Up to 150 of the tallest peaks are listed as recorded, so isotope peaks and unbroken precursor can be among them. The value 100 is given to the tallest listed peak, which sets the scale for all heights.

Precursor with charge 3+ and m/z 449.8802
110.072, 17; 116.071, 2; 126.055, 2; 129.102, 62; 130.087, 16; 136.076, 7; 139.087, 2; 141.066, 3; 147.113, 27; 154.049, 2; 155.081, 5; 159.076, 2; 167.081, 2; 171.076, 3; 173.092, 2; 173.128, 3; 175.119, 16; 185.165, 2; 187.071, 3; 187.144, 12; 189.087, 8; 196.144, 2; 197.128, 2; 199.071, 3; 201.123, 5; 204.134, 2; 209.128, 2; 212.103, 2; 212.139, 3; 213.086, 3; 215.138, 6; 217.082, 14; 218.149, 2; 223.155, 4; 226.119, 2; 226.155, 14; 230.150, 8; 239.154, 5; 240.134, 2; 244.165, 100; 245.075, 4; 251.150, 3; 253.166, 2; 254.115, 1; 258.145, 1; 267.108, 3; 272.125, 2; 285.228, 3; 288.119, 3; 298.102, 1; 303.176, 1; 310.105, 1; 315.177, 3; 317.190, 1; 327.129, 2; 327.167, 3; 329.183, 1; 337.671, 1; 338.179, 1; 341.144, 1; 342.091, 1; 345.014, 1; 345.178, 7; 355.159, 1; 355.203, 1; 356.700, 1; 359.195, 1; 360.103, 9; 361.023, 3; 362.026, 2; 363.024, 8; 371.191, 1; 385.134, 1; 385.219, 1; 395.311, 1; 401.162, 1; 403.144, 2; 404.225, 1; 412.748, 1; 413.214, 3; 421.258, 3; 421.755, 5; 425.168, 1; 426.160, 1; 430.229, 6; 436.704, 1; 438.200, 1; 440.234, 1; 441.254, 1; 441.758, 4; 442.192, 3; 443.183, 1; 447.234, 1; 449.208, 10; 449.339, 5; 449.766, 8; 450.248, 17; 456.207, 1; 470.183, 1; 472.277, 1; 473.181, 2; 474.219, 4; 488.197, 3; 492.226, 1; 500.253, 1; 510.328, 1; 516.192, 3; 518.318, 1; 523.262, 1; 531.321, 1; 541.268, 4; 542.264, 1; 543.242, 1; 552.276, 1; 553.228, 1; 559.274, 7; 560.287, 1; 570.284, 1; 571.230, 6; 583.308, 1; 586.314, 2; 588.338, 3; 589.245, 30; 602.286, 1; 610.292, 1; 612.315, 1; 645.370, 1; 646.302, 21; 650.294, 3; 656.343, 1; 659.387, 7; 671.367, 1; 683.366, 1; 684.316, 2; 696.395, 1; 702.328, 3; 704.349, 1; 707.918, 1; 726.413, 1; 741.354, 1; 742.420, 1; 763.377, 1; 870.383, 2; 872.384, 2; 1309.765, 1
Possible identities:
1) TKDEDISEADPK 0.99
Mods: none; Mass error: -1.0 ppm; Bond coverage: 10 of 11; Protein match: Ectonucleoside triphosphate diphosphohydrolase 5 isoform X1 (LOC551373, A0A7M7MN89); Position in protein: 10-21; Neutral mass: 1346.619 Da; Residues the ladder does not order: T1-K2
Interpreted peaks: y(1) at 147.113, y(2) at 244.165, y(3) at 359.195, y(4) at 430.229, y(5) at 559.274, y(6) at 646.302, b(2) at 230.150, b(3) at 345.178, b(3)^2+ at 173.092, b(4) at 474.219, b(5) at 589.245, b(6) at 702.328, y(1)-18 at 129.102, y(1)-17 at 130.087, y(2)-18 at 226.155, y(7)-18^2+ at 371.191, b(2)-18 at 212.139, b(3)-18 at 327.167, b(4)-18 at 456.207, b(5)-18 at 571.230, b(6)-18 at 684.316, int. AD-28 at 159.076, int. IS-28 at 173.128, int. AD at 187.071, int. SE-28 at 189.087, int. SE-18 at 199.071, int. IS at 201.123, int. DP at 213.086, int. SE at 217.082, int. DE at 245.075, int. SEA at 288.119, int. DED-18 at 342.091, int. DED at 360.103, int. SEAD at 403.144, int. KDED at 488.197

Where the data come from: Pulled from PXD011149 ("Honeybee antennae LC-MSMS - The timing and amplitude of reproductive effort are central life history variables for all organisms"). Organism(s): Apis mellifera. Proteins were proteolysed with trypsin. Instrument used: Q Exactive.